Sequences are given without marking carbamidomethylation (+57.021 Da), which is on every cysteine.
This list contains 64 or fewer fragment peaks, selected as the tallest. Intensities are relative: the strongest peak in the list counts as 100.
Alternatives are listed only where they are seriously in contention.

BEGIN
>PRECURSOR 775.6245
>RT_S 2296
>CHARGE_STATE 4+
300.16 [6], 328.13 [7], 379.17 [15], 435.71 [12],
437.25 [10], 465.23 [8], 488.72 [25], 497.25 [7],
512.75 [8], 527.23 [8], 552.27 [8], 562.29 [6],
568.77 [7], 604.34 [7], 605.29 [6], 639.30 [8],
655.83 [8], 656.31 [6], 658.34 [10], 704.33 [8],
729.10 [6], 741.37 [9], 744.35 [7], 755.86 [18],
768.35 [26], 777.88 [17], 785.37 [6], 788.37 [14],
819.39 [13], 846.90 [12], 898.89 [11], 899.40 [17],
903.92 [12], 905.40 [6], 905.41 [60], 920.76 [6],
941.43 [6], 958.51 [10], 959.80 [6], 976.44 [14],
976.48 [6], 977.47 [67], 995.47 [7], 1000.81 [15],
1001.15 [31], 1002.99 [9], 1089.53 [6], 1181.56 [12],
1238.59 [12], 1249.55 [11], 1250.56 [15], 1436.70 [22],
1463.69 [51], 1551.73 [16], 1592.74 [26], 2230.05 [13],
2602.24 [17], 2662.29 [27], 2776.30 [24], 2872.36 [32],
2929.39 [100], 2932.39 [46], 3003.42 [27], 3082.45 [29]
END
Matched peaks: 2929.39 is y26, 905.41 is y7, 1463.69 is y12, 2872.36 is y25, 1001.15 is y27^3+ isotope, 1592.74 is y13, 768.35 is y6, 488.72 is y8^2+, 1436.70 is y25^2+, 1250.56 is y10 isotope, 1000.81 is y27^3+, 976.44 is y8, 788.37 is y13-NH3^2+, 819.39 is y21^3+, 903.92 is y15^2+, 1249.55 is y10, 437.25 is y3, 552.27 is y4, 1089.53 is y9
Sequences that fit:
- VAGPDGFARPEPVDVETLCLAHSEDYVR | near certain, 99%
Modified residues: only the fixed ones; Calculated monoisotopic mass: 3098.4767 Da; Precursor error: -2.5 ppm; Intensity explained: 46%; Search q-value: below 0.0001; Source protein: Deacetylase (CCNA_03763, A0A0H3CD28); Position in protein: 40-67; Residues the ladder does not order: P4-F7, A8-V13, D14-V15, T17-L18, S23-E24, Y26-R28

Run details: The sample under study is from Caulobacter vibrioides NA1000. Conditions of this sample: strain: NA1000; material: whole cells. Enzyme: trypsin. The mass spectrometer was timsTOF Pro.